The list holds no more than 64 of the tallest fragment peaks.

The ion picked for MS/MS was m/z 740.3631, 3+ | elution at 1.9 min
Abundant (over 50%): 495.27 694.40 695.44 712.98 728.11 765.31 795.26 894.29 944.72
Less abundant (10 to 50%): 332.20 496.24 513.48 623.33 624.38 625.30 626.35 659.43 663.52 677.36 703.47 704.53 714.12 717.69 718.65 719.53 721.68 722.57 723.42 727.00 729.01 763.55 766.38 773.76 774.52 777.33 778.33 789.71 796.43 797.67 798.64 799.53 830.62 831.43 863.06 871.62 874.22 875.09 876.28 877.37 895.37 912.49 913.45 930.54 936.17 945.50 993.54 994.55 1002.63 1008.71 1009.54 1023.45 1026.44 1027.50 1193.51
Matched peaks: 332.20 y3 +QGK; 495.27 y4 +Y; 623.33 y5 +Q; 694.40 y6 +A; 765.31 y7 +A; 912.49 y8 +F; 1026.44 y9 +N; 663.52 y12++ +EGL; 712.98 y13++ +V; 871.62 y16++ +FGL; 1002.63 y18++ +DF; 625.30 b5; 795.26 b7 +GL; 1023.45 b9 +VE; 1193.51 b11 +GL; 728.11 b13++ +NF; 763.55 b14++ +A; 863.06 b16++ +AQ; 944.72 b17++ +Y; 1008.71 b18++ +Q; 677.36 y6-NH3; 777.33 b7-H2O; 894.29 b8 or y8-H2O; 496.24 y4 isotope; 624.38 y5 isotope; 695.44 y6 isotope; 766.38 y7 isotope; 796.43 b7 isotope; 913.45 y8 isotope; 1027.50 y9 isotope
Peptide call: NTDFFGLVEGLNFAAQYQGK
Conf.: 0.99
Bonds covered: 14 of 19; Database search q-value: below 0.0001; Neutral mass: 2218.067 Da; Stretches of unproven order: N1-T2, D3-F4, G6-L7, G10-L11, G19-K20

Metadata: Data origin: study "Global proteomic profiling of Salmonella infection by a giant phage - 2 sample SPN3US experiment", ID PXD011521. Protein cleavage by trypsin. The instrument was LTQ Orbitrap Velos. Fragments were measured at unit resolution, so match them within 0.5 m/z.